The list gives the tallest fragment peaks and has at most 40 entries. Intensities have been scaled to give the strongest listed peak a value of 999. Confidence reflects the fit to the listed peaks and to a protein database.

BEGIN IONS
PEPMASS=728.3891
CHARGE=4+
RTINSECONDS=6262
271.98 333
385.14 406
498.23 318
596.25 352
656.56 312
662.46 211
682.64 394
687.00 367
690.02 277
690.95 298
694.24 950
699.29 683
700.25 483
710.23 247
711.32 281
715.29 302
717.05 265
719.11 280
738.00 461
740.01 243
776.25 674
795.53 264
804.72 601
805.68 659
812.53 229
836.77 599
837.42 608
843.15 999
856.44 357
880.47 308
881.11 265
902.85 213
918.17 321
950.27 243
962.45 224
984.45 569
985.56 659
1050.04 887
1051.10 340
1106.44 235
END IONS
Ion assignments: 271.98 y2, 385.14 y3, 498.23 y4, 699.29 y6, 812.53 y7, 690.95 y12^2, 804.72 y14^2, 962.45 y17^2, 950.27 b18^2, 1050.04 b20^2, 1106.44 b21^2, 738.00 b21^3, 880.47 b25^3, 776.25 b8 or b22^3
Possible identities:
* GGPQSVIHVLADEVQHCQSILNSLLPR (confidence 90%)
Modifications: none; Molecular formula: C126H208N38O39S; Bonds covered: 9 of 26; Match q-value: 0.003; Neutral mass: 2909.527 Da

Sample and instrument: enzyme=trypsin. Precursor fragmentation: CID. Low-resolution MS/MS; allow 0.5 m/z on fragment masses.